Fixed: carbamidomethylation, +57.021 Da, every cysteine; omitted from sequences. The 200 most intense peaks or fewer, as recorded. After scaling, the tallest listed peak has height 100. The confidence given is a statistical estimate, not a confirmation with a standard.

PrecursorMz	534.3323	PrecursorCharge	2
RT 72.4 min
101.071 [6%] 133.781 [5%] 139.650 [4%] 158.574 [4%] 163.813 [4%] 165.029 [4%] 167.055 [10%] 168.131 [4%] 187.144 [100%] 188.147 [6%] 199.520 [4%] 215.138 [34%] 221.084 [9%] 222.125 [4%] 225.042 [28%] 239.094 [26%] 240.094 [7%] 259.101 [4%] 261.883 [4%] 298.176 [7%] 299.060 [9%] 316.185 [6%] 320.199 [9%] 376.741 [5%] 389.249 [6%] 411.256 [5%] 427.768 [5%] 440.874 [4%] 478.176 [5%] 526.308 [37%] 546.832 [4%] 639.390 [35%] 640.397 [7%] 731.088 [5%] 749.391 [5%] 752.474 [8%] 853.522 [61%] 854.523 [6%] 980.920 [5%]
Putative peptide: TLTLLHITR
Est. probability: 99%
Mods: none
Chemical formula: C48H86N14O13
Matched intensity: 66%
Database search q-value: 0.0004
Source protein: Carcinoembryonic antigen-related cell adhesion molecule 1 isoform 4L (LOC100065387, A0A2L0PQU5)
Residues: 199-207
Neutral mass: 1066.650 Da
Order not shown by the fragments: T1-L2, I7-R9
Fragment assignments: a2 at 187.14 | a2 isotope at 188.15 | b2 at 215.14 | b3-H2O at 298.18 | b3 at 316.19 | y5^2+ at 320.20 | y6^2+ at 376.74 | y3 at 389.25 | b4-H2O at 411.26 | y4 at 526.31 | y5 at 639.39 | y5 isotope at 640.40 | y6 at 752.47 | y7 at 853.52 | y7 isotope at 854.52

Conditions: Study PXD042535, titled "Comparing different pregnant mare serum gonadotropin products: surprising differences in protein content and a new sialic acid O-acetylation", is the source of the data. Species of origin: Equus caballus. The proteins underwent trypsin digestion. The measurements were made on Q Exactive.